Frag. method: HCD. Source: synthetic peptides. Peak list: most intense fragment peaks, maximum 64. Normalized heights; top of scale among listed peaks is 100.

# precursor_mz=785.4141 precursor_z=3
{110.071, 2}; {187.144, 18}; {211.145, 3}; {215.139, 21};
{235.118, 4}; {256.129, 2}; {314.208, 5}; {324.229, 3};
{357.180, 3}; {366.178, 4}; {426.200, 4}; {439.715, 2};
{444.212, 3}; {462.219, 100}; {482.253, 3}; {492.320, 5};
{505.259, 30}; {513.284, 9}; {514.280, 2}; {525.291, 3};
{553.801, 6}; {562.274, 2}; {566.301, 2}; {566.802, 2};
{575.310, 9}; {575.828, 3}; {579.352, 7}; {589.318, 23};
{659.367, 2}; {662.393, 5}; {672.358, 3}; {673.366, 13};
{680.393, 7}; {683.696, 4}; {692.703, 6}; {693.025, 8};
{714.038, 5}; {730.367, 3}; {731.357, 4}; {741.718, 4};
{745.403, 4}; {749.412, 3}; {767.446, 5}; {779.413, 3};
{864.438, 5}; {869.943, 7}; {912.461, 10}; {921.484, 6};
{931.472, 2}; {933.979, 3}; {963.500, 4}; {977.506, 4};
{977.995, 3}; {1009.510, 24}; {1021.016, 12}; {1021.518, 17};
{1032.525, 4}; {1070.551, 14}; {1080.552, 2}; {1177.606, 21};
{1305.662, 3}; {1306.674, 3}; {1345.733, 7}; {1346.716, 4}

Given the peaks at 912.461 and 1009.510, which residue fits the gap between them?
Here the gap is 97.049, a match for proline (P) with its residue mass of 97.053.

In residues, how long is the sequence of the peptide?
24 residues long.

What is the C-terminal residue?
L/I, leucine or isoleucine.

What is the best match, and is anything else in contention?
1. TLVSSKPQAHGAPAPPSGSAPHFL (0.99)

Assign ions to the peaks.
ion	m/z
y4	513.28
y9	912.46
y10	1009.51
y10 2+	505.26
y11	1080.55
y12	1177.61
y14	1305.66
y18 2+	869.94
y19 2+	933.98
y20 2+	977.51
y21 2+	1021.02
y22 2+	1070.55
y22 3+	714.04
b2	215.14
b3	314.21
b10 2+	525.29
b11 2+	553.80
b12 2+	589.32
b14	1345.73
b14 2+	673.37
b20 2+	921.48
a2	187.14
p-H2O 3+	779.41
internal PH	235.12
internal SAP	256.13
internal PPSGS	426.20
internal PQAHGA	562.27
immonium H	110.07
y21 2+ isotope	1021.52
y14 isotope	1306.67